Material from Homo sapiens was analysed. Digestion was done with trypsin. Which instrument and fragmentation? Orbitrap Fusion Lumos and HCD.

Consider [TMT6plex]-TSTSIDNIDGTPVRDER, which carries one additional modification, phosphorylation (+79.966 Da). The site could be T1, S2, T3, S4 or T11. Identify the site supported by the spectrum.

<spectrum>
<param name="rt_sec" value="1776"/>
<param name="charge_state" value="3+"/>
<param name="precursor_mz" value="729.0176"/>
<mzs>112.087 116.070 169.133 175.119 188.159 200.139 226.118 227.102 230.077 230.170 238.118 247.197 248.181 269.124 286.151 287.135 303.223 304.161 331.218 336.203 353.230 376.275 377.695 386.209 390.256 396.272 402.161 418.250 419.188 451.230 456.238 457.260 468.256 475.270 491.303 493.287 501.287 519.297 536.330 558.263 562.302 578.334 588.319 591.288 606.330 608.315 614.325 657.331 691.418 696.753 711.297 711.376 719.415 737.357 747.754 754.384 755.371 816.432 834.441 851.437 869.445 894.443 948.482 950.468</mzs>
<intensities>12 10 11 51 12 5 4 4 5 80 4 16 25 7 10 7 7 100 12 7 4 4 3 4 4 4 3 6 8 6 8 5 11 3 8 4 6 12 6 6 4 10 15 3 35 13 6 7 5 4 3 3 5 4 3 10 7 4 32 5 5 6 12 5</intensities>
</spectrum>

Placement on T11 fits b(4) at 606.330, b(6) at 834.441 and b(7) at 948.482; placement on S4 does not. Ion(s) b(3) at 519.297, b(4) at 606.330 and b(6) at 834.441: match for T11, no match for T3. The observation of b(3) at 519.297, b(4) at 606.330 and b(6) at 834.441 is consistent with T11 and inconsistent with S2. T11 bears the modification, and the peptide is [TMT6plex]-TSTSIDNIDGT[Phospho]PVRDER.

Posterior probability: 99%
Fragment ions: 112.09: imm R-NH3, 175.12: y(1), 230.08: internal DN, 230.17: whole tag, 286.15: y(2)-H2O, 287.14: y(2)-NH3, 303.22: a(1), 304.16: y(2), 331.22: b(1), 353.23: internal PVR, 377.70: y(6)-NH3++, 386.21: y(6)++, 390.26: a(2), 402.16: y(3)-NH3, 418.25: b(2), 419.19: y(3), 456.24: y(8)-H3PO4++, 468.26: internal PVRD, 491.30: a(3), 501.29: b(3)-H2O, 519.30: b(3), 558.26: y(4)-NH3, 578.33: a(4), 588.32: b(4)-H2O, 606.33: b(4), 657.33: y(5)-NH3, 691.42: a(5), 719.42: b(5), 754.38: y(6)-NH3, 816.43: b(6)-H2O, 834.44: b(6), 948.48: b(7)